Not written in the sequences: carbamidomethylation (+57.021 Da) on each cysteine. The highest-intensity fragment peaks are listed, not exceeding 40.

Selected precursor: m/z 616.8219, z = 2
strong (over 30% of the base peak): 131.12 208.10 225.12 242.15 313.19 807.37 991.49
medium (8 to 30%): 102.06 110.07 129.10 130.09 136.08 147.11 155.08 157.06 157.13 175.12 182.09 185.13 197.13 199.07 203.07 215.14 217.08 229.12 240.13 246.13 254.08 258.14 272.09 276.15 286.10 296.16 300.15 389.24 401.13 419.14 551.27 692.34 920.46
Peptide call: LQAIDSSEIEK [very strong, 99%]
Elemental formula: C52H89N13O21 | Mass error: -0.3 ppm | Explained intensity: 70% | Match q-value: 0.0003 | Organism: Brugia malayi | Order not shown by the fragments: L1-Q2, S6-E8
Interpreted peaks: 147.11 = y1+; 276.15 = y2+; 389.24 = y3+; 692.34 = y6+; 807.37 = y7+; 920.46 = y8+; 991.49 = y9+; 242.15 = b2+; 313.19 = b3+; 129.10 = y1-H2O+; 130.09 = y1-NH3+; 258.14 = y2-H2O+; 551.27 = y10-H2O++; 225.12 = b2-NH3+; 296.16 = b3-NH3+; 157.13 = internal-AI-CO; 185.13 = internal-AI; 199.07 = internal-SE-H2O; 203.07 = internal-DS; 217.08 = internal-SE; 229.12 = internal-ID; 300.15 = internal-AID; 419.14 = internal-DSSE; 102.06 = imm. E

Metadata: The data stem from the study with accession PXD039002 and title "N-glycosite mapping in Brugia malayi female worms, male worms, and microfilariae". The sample was prepared from Brugia malayi. The sample: material: microfilariae; time: microfilariae; treatment: PNGase F deglycosylation in 18O water; extract: total tryptic peptides (no enrichment). Cleavage enzyme: trypsin. For these measurements the instrument was Q Exactive and fragmentation was done by HCD.